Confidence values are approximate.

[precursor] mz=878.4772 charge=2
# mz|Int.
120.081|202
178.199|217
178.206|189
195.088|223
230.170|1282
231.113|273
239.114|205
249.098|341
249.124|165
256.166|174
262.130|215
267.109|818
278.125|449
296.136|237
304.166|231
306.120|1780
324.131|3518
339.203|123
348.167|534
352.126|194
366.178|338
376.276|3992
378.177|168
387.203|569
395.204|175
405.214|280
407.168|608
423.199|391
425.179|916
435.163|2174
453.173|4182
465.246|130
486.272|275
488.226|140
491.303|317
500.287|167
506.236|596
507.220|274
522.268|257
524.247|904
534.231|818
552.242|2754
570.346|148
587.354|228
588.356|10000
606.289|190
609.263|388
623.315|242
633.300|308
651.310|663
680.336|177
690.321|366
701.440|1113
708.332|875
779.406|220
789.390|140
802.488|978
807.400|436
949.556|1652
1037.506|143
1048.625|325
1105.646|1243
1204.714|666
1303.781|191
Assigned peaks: {"y3": 588.356, "b4": 453.173, "y1": 376.276, "b3": 324.131, "b5": 552.242, "b4-H2O": 435.163, "b3-H2O": 306.120, "y6": 949.556, "tag ion": 230.170, "y8": 1105.646, "y4": 701.440, "y5": 802.488, "a4": 425.179, "a5": 524.247, "b7": 708.332, "internal-HE": 267.109, "b5-H2O": 534.231, "y9": 1204.714, "b6": 651.310, "internal-HEV-H2O": 348.167, "b8": 807.400, "internal-GHEV": 423.199, "b7-H2O": 690.321, "internal-HE-H2O": 249.098, "internal-HEV": 366.178, "y7": 1048.625, "y2": 491.303, "b6-H2O": 633.300, "internal-GVFT": 405.214, "internal-FT-H2O": 231.113, "a6": 623.315, "a3": 296.136, "internal-GVF": 304.166, "internal-GH": 195.088, "a8": 779.406, "internal-HE-CO": 239.114, "immonium F": 120.081, "y10": 1303.781, "a7": 680.336, "internal-VVG": 256.166, "internal-FT": 249.124, "y3-H2O": 570.346, "b10-H2O": 1037.506, "b8-H2O": 789.390, "internal-HEVV": 465.246}
Peptide matches:
1. EGHEVVGVFTIPDK(+229.16)	99%
PTMs: a TMT 6/10/11-plex tag on K14 | Molecular formula: C77[13C]4H127N18[15N]O24 | Error: -0.4 ppm | Intensity explained: 90% | Bond coverage: 11 of 13 | Source protein: Cytosolic 10-formyltetrahydrofolate dehydrogenase (Aldh1l1, Q8R0Y6) | Protein positions: 22-35 | Organism: Mus musculus | Neutral mass: 1754.940 Da

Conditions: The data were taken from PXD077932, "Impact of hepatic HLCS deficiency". Material from Mus musculus was analysed. Sample details: run type: fraction series; material: liver; genotype: Hlcs floxed; time: 24 h fasted; tmt mix: eGFP-injected control and iCre-injected Hlcs liver knockout; fraction: 16. Digestion protease: trypsin. MS instrument: Orbitrap Fusion Lumos | fragmentation: HCD.